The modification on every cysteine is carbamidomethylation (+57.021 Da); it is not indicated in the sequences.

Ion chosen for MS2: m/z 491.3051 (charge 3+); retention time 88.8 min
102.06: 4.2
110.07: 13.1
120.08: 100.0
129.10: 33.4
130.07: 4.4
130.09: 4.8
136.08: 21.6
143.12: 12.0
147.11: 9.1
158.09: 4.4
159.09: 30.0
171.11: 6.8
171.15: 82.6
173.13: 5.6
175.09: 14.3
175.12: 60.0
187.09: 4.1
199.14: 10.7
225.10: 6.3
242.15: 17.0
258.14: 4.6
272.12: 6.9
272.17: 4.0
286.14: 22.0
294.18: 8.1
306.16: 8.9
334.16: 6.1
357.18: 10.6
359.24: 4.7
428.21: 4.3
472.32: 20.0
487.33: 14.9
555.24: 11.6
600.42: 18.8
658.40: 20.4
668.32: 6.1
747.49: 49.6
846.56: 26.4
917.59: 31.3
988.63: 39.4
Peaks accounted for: 175.12 y1 +R; 487.33 y4 +ALK; 600.42 y5 +L; 747.49 y6 +F; 846.56 y7 +V; 917.59 y8 +A; 988.63 y9 +A; 199.14 b2 +VV; 158.09 y1-NH3; 171.15 a2; 143.12 internal GI-CO; 171.11 internal GI; 242.15 internal GIA; 272.12 internal VDG; 286.14 internal DGI; 357.18 internal DGIA; 120.08 immonium F
Proposed peptide: VVDGIAAVFLALKR
Probability: 0.99
Elemental formula: C69H118N18O17; Monoisotopic mass: 1470.8922 Da; Precursor error: +0.8 ppm; Explained intensity: 67%; Bond coverage: 8 of 13; Protein match: Vacuolar protein sorting-associated protein 45 homolog (VPS45, O49048); Position in protein: 166-179; Residues whose order the peaks leave open: D3-I5, A11-K13

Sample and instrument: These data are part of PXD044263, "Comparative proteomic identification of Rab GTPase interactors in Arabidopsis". Organism: Arabidopsis thaliana. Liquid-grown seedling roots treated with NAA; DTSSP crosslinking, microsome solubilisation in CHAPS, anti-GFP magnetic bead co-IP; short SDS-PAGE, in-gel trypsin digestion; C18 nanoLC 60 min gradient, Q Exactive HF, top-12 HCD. Experimental condition: strain: Col-0; material: roots; treatment: naphthyl acetic acid; dose: 5 µM; time: 3 days after treatment (17 days growth); medium: 0.3x Murashige and Skoog, 1% sucrose, liquid; extract: anti-GFP co-immunoprecipitation of crosslinked microsomes. The peptides result from digestion with trypsin.